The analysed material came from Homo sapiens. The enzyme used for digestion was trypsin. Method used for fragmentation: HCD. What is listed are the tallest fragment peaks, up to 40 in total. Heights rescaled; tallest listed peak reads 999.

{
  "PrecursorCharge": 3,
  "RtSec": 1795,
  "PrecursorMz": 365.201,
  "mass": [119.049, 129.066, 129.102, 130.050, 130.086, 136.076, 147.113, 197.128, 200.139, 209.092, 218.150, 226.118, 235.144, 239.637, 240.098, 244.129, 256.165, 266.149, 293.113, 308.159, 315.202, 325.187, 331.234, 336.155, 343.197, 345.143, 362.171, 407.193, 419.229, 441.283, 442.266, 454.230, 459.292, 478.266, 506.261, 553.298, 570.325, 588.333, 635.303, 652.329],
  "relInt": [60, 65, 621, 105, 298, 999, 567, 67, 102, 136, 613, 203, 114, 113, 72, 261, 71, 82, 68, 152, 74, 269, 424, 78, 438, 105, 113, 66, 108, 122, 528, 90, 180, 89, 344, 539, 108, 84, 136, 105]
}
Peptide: DKVYEQLAK, confident
Modifications: none
Elemental formula: C49H80N12O16
Monoisotopic mass: 1092.5815 Da
Matched intensity: 74%
Bond coverage: 7 of 8
Source protein: Protein UXT (UXT, Q9UBK9)
Protein positions: 40-48
Taxon: Homo sapiens
Neutral mass: 1092.581 Da
Stretches of unproven order: D1-K2
What each peak is: y1-H2O = 129.102, y1-NH3 = 130.086, immonium Y = 136.076, y1 = 147.113, y2-H2O = 200.139, y2 = 218.150, b2-H2O = 226.118, b2 = 244.129, YE internal = 293.113, a3 = 315.202, b3-H2O = 325.187, y3 = 331.234, b3 = 343.197, y4-H2O = 441.283, y4-NH3 = 442.266, y4 = 459.292, a4 = 478.266, b4 = 506.261, y5-H2O = 570.325, y5 = 588.333, b5 = 635.303